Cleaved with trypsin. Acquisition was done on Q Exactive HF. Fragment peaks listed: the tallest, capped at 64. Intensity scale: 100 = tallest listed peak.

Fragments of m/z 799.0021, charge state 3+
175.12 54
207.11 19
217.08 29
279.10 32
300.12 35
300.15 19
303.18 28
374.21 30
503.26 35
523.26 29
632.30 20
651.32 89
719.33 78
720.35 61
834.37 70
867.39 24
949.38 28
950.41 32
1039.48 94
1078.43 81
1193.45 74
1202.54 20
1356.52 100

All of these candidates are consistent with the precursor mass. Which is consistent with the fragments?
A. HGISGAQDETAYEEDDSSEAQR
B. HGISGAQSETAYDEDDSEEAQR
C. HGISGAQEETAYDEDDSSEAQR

B, HGISGAQSETAYDEDDSEEAQR.

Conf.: confident
Annotated peaks:
- 175.12: y1+
- 217.08: int SE
- 279.10: int YD
- 303.18: y2+
- 374.21: y3+
- 503.26: y4+
- 523.26: b6+
- 632.30: y5+
- 651.32: b7+
- 719.33: y6+
- 720.35: b8-H2O+
- 834.37: y7+
- 867.39: b9+
- 949.38: y8+
- 1039.48: b11+
- 1078.43: y9+
- 1193.45: y10+
- 1202.54: b12+
- 1356.52: y11+